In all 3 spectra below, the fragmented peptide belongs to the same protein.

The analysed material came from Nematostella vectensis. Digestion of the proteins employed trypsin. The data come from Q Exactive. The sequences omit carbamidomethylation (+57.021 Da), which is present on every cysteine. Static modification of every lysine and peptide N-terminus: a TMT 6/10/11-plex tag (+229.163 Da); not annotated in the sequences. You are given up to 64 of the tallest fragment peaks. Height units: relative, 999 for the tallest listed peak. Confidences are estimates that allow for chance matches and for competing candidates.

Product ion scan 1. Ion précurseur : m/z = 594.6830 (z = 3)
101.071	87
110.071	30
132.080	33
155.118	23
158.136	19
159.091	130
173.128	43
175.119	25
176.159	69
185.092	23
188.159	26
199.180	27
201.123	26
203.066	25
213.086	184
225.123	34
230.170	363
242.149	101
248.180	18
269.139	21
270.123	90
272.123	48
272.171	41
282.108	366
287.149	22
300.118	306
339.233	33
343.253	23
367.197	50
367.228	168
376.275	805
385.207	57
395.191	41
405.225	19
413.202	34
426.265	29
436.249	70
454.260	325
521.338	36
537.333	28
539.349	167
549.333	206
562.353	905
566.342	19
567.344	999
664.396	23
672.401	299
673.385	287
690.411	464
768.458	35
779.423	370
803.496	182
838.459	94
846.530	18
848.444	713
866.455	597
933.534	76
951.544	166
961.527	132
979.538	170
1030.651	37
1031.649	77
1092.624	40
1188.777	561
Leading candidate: HSLPDSIIQWK (prob. 99%)
Annotated peaks:
101.071,imm. Q
110.071,imm. H
159.091,imm. W
173.128,SL-CO internal
185.092,PD-CO internal
201.123,SL internal
203.066,DS internal
213.086,PD internal
230.170,cleaved tag
242.149,IQ internal
282.108,PDS-H2O internal
300.118,PDS internal
339.233,a_1
367.228,b_1
376.275,y_1
413.202,SLPD internal
426.265,a_2
436.249,b_2-H2O
454.260,b_2
539.349,a_3
549.333,b_3-H2O
562.353,y_2
567.344,b_3
664.396,b_4
672.401,y_3-H2O
673.385,y_3-NH3
690.411,y_3
779.423,b_5
803.496,y_4
838.459,a_6
848.444,b_6-H2O
866.455,b_6
951.544,a_7
961.527,b_7-H2O
979.538,b_7
1092.624,b_8

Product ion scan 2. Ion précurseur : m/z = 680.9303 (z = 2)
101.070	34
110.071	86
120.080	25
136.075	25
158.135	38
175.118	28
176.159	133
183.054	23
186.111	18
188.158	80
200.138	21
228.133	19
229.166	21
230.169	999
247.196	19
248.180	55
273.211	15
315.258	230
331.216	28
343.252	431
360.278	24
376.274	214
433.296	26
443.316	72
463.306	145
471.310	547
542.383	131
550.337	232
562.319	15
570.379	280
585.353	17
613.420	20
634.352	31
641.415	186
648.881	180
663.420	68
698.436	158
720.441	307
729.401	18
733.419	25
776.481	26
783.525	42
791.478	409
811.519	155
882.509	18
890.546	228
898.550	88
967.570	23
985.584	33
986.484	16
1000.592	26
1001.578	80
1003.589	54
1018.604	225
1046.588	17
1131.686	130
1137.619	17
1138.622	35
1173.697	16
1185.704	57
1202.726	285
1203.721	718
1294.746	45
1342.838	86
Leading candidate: LQVAGLSSK (prob. 99%)
Annotated peaks:
101.070,imm. Q
200.138,QV-CO internal
228.133,QV internal
230.169,cleaved tag
315.258,a_1
343.252,b_1
376.274,y_1
443.316,a_2
463.306,y_2
471.310,b_2
542.383,a_3
550.337,y_3
570.379,b_3
613.420,a_4
641.415,b_4
663.420,y_4
698.436,b_5
720.441,y_5
783.525,a_6
791.478,y_6
811.519,b_6
890.546,y_7
898.550,b_7
967.570,b_8-H2O
985.584,b_8
1000.592,y_8-H2O
1001.578,y_8-NH3
1018.604,y_8

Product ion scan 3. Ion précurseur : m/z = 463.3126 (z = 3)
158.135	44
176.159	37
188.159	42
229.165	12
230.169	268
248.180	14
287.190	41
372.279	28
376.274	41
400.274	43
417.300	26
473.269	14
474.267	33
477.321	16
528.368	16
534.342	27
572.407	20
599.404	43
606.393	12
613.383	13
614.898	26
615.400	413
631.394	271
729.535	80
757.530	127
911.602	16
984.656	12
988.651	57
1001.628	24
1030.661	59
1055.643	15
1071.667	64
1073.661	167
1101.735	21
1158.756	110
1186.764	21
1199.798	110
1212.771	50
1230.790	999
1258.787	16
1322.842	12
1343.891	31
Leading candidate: GLKPGTK (prob. 99%)
Annotated peaks:
230.169,cleaved tag
287.190,b_1
372.279,a_2
376.274,y_1
400.274,b_2
477.321,y_2
534.342,y_3
613.383,y_4-H2O
631.394,y_4
729.535,a_3
757.530,b_3
911.602,b_5
988.651,y_5
1101.735,y_6

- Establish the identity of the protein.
  Neogenin/DCC (A0A0A7LUI7).

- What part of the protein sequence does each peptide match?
  LQVAGLSSK (127-135), HSLPDSIIQWK (159-169), GLKPGTK (1010-1016).

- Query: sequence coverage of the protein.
  2% of the sequence (27 out of 1372 residues).